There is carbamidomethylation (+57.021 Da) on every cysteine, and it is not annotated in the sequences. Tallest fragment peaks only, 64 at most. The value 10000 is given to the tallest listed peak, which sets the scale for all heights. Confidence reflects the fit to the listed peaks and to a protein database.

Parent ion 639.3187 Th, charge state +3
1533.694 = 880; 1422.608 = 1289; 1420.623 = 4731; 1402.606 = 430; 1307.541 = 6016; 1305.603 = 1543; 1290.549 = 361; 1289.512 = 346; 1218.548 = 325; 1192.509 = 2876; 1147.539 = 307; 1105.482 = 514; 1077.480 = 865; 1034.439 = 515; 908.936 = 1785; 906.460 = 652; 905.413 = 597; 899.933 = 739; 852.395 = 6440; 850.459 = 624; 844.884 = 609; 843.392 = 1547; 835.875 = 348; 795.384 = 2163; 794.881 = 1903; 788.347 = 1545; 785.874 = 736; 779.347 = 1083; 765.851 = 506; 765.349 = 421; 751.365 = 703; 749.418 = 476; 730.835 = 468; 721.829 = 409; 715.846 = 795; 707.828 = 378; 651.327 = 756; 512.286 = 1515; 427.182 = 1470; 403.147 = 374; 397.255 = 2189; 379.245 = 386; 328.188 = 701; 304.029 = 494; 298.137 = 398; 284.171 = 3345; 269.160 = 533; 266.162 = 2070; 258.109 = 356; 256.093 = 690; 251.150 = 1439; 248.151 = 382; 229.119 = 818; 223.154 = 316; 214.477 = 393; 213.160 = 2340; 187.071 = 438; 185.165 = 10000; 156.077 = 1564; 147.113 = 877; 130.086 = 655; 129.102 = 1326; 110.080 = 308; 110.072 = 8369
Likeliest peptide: VLDSAEFIREEDDLHK
Posterior probability: 99%
PTMs: none
Chemical formula: C83H130N22O30
Theoretical neutral mass: 1914.9323 Da
Mass error: +1.0 ppm
Intensity explained: 60%
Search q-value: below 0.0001
Protein's organism: Helicobacter cinaedi
Order not fixed by the main ion series: F7-D12
Matched peaks:
1533.694 = 880 n/a; 1422.608 = 1289 n/a; 1420.623 = 4731 n/a; 1402.606 = 430 n/a; 1307.541 = 6016 n/a; 1305.603 = 1543 n/a; 1290.549 = 361 n/a; 1289.512 = 346 n/a; 1218.548 = 325 n/a; 1192.509 = 2876 n/a; 1147.539 = 307 n/a; 1105.482 = 514 n/a; 1077.480 = 865 n/a; 1034.439 = 515 n/a; 908.936 = 1785 y15++; 906.460 = 652 n/a; 905.413 = 597 n/a; 899.933 = 739 y15-H2O++; 852.395 = 6440 y14++; 850.459 = 624 n/a; 844.884 = 609 n/a; 843.392 = 1547 y14-H2O++; 835.875 = 348 n/a; 795.384 = 2163 y13++ 13C; 794.881 = 1903 y13++; 788.347 = 1545 n/a; 785.874 = 736 y13-H2O++; 779.347 = 1083 n/a; 765.851 = 506 n/a; 765.349 = 421 n/a; 751.365 = 703 y12++; 749.418 = 476 n/a; 730.835 = 468 n/a; 721.829 = 409 n/a; 715.846 = 795 y11++; 707.828 = 378 n/a; 651.327 = 756 y10++; 512.286 = 1515 y4+; 427.182 = 1470 n/a; 403.147 = 374 DSAE internal; 397.255 = 2189 y3+; 379.245 = 386 y3-H2O+; 328.188 = 701 b3+; 304.029 = 494 n/a; 298.137 = 398 n/a; 284.171 = 3345 y2+; 269.160 = 533 n/a; 266.162 = 2070 y2-H2O+; 258.109 = 356 n/a; 256.093 = 690 n/a; 251.150 = 1439 LH internal; 248.151 = 382 n/a; 229.119 = 818 LD internal; 223.154 = 316 LH-CO internal; 214.477 = 393 n/a; 213.160 = 2340 b2+; 187.071 = 438 n/a; 185.165 = 10000 a2+; 156.077 = 1564 n/a; 147.113 = 877 y1+; 130.086 = 655 y1-NH3+; 129.102 = 1326 y1-H2O+; 110.080 = 308 n/a; 110.072 = 8369 imm H

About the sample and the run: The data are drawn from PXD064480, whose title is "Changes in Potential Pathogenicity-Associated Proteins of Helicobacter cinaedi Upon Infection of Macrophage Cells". The biological material was derived from Helicobacter cinaedi CCUG 18818 = ATCC BAA-847. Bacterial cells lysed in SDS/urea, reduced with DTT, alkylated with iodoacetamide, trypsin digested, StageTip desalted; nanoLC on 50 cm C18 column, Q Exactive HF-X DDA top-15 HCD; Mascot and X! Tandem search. Recorded for this sample: strain: ATCC BAA-847. Proteins were digested with trypsin.